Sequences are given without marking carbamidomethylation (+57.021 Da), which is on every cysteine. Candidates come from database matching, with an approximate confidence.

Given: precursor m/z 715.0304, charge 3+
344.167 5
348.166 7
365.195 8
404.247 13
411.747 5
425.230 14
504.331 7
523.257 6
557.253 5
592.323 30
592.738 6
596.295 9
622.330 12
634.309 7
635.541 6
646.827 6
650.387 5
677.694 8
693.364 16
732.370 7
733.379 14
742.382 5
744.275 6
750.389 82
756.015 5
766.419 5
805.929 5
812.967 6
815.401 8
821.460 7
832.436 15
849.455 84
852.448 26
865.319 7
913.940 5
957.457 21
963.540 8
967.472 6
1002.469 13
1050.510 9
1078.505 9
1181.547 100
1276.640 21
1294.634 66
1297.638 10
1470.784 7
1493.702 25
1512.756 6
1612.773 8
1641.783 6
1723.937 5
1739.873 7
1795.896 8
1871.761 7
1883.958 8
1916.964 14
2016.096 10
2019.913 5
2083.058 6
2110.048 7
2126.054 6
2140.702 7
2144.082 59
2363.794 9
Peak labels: [(404.247, "y4"), (650.387, "y6"), (852.448, "y8"), (967.472, "y9"), (1050.510, "y10"), (1181.547, "y11"), (1294.634, "y12"), (365.195, "b3"), (592.323, "b5"), (693.364, "b6"), (750.389, "b7"), (849.455, "b8"), (425.230, "b8^2"), (1493.702, "b14"), (913.940, "b17^2"), (1276.640, "y12-H2O"), (348.166, "b3-NH3"), (732.370, "b7-H2O"), (832.436, "b8-NH3"), (821.460, "a8")]
Possible identities: {"NLHNITGVLMT[Dehydrated]DSDFVSAVK": 0.85}
Modified residues: dehydration on T11 | Theoretical neutral mass: 2142.0779 Da | Error: -4.0 ppm | Share of listed intensity explained: 58% | Cleavages seen: 12 of 19 | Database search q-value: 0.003

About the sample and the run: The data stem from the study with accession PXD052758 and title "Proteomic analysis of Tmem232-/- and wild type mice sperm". Sample origin: Mus musculus. The sample: material: sperm from caudal epididymis; time: 8 weeks old; multiplexed genotypes: Tmem232 knockout and wild type. The digestion used trypsin. Instrument | timsTOF Pro. Note that fragments of known charge are reported as if singly charged.